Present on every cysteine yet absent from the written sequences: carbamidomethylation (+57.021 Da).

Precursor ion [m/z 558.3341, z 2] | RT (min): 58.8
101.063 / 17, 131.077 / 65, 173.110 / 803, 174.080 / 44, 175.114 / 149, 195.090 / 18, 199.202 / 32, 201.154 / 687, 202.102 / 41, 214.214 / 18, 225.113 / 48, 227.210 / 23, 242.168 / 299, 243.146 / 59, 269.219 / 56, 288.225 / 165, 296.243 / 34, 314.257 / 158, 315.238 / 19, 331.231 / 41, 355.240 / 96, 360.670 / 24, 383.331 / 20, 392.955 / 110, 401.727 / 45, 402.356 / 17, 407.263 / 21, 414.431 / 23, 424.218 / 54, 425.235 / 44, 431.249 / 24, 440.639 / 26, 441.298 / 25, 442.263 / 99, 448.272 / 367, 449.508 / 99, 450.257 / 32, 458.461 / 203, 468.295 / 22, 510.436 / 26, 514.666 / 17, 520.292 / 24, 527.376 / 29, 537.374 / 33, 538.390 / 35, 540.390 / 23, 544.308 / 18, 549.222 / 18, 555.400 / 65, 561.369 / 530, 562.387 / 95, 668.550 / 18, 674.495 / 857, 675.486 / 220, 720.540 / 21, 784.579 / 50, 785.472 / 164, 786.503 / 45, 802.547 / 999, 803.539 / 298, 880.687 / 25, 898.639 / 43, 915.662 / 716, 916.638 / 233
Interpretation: SLLQLLCLR 90%
PTMs: only the fixed ones
Molecular formula: C49H90N14O13S
Bond coverage: 2 of 8
Fragment matches:
401.73,y6++
425.24,b4-NH3
442.26,b4

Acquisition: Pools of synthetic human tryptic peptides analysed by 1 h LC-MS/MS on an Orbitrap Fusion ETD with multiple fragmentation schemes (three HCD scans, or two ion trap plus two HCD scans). Sample details: run type: standard. Ions fragmented via HCD. No biological sample was used; the peptides were synthesised.